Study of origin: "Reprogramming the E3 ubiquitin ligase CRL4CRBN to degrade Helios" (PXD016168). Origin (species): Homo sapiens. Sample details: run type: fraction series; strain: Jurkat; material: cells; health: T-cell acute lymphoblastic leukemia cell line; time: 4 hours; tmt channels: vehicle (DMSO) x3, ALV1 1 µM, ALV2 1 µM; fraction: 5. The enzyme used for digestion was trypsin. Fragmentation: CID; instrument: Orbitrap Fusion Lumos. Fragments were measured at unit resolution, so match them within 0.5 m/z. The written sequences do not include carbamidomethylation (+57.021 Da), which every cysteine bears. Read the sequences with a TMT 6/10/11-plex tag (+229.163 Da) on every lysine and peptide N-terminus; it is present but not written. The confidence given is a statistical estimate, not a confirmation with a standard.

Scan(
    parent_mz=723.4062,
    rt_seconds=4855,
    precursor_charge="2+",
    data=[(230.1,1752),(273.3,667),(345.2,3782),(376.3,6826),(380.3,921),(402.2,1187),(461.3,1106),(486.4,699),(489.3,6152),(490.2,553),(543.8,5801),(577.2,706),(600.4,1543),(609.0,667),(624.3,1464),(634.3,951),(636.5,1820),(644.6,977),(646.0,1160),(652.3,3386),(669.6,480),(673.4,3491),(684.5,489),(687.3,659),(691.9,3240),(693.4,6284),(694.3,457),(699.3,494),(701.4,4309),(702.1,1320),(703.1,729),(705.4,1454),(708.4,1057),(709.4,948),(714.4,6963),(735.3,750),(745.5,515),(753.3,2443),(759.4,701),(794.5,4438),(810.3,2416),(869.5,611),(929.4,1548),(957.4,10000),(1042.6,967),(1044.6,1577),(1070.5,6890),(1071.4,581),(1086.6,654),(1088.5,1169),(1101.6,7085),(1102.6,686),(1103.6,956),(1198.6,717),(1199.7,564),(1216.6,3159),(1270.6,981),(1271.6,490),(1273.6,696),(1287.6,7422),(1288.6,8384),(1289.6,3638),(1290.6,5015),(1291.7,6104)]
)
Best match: DGSYTGFIK
Conf.: confident, 99%
PTMs: only the fixed ones
Calculated mass: 1444.7968 Da
Precursor error: +0.7 ppm
Share of listed intensity explained: 52%
Neutral mass: 1444.798 Da
Order not shown by the fragments: S3-Y4
What each peak is:
| m/z | ion |
|---|---|
| 345.2 | b1 |
| 376.3 | y1 |
| 402.2 | b2 |
| 461.3 | a3 |
| 489.3 | y2 |
| 490.2 | y2 13C |
| 624.3 | a4 |
| 634.3 | b4-H2O |
| 636.5 | y3 |
| 652.3 | b4 |
| 693.4 | y4 |
| 694.3 | y4 13C |
| 714.4 | prec-H2O(2+) |
| 735.3 | b5-H2O |
| 753.3 | b5 |
| 794.5 | y5 |
| 810.3 | b6 |
| 929.4 | a7 |
| 957.4 | y6 or b7 |
| 1042.6 | a8 |
| 1044.6 | y7 |
| 1070.5 | b8 |
| 1071.4 | b8 13C |
| 1101.6 | y8 |
| 1102.6 | y8 13C |